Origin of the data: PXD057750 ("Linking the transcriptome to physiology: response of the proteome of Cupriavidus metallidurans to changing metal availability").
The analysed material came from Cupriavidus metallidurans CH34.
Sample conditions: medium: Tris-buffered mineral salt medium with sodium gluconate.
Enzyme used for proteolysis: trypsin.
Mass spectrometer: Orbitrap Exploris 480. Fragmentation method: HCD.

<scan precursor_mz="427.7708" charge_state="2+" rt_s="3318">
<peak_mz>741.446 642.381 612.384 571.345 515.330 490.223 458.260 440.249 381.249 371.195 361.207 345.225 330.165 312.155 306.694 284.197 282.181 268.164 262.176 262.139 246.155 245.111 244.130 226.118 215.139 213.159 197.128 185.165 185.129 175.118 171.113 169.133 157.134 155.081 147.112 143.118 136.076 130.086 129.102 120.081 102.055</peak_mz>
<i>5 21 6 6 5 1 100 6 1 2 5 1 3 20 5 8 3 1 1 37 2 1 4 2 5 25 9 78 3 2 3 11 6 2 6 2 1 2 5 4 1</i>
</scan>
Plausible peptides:
* LVAIPVDK (prob. 99%)
Cleavages seen: 7 of 7
Protein: Inorganic pyrophosphatase (ppa, Q1LQL2)
Position in protein: 106-113
Order not fixed by the main ion series: none
Ion assignments:
129.102 → y1-H2O
130.086 → y1-NH3
143.118 → int VA-CO
147.112 → y1
157.134 → int AI-CO
169.133 → int PV-CO
171.113 → int VA
185.129 → int AI
185.165 → a2
197.128 → int PV
213.159 → b2
244.130 → y2-H2O
245.111 → y2-NH3
262.139 → y2
282.181 → int AIP
284.197 → b3
312.155 → int PVD
361.207 → y3
381.249 → int VAIP
440.249 → y4-H2O
458.260 → y4
571.345 → y5
642.381 → y6
741.446 → y7